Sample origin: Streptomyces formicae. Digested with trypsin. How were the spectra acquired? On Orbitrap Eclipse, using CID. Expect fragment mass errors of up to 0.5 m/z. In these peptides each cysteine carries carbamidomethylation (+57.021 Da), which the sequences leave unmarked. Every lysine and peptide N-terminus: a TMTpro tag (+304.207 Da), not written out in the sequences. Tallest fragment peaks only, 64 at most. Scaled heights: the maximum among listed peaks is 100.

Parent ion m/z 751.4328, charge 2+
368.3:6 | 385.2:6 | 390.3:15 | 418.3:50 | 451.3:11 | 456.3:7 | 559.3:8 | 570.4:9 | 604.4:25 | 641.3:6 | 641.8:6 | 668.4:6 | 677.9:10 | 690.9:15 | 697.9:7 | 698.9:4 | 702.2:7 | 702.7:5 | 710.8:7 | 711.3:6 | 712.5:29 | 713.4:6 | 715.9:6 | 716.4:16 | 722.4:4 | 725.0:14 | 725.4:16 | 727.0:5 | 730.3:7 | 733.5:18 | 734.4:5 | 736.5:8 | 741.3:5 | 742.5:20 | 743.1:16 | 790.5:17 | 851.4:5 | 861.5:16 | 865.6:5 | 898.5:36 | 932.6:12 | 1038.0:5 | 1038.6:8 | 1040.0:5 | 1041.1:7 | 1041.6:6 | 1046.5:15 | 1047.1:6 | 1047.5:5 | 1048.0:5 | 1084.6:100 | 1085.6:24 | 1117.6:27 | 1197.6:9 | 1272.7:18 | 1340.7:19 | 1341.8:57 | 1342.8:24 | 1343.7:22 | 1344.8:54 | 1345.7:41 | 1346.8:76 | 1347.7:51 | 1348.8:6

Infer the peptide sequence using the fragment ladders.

Neutral mass 1500.851 Da (precursor m/z 751.4328, 2+).

We read the y series from the C-terminus, starting from water plus a proton (19.018):
y(n) 385.2: +366.2 = unidentified residues
y(n) 456.3: +71.1 = A
y(n) 570.4: +114.1 = N
y(n) 641.3: +70.9 = A
y(n) 712.5: +71.2 = A
y(n) 898.5: +186.0 = W
y(n) 1084.6: +186.1 = W
From the end of the y ladder to the whole peptide (MH+): 417.3 = L/I with the terminal +304.21

b ladder, starting at 1.007 for a proton, read from the N-terminus:
b1 418.3: +417.3 = L/I with the terminal +304.21
b2 604.4: +186.1 = W
b3 790.5: +186.1 = W
b4 861.5: +71.0 = A
b5 932.6: +71.1 = A
b6 1046.5: +113.9 = N
b7 1117.6: +71.1 = A
Spacing between the final b ion and MH+ minus water: 366.2 = unidentified residues

These singly charged ions give only part of the sequence: LWWAANA(366.2 Da). L = Leu or Ile.

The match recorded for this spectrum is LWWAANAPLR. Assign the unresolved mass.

PLR weighs 366.238, for the gap of 366.2.
Whole peptide: calculated 1500.853 Da, measured 1500.851.

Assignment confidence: very high, 99%
Fragment ions: 368.3 y3-NH3; 385.2 y3; 390.3 a1; 418.3 b1; 456.3 y4; 570.4 y5; 604.4 b2; 641.3 y6; 712.5 y7; 713.4 y7 13C; 742.5 prec-H2O++; 790.5 b3; 861.5 b4; 898.5 y8; 932.6 b5; 1046.5 b6; 1084.6 y9; 1085.6 y9 13C; 1117.6 b7; 1197.6 b8-NH3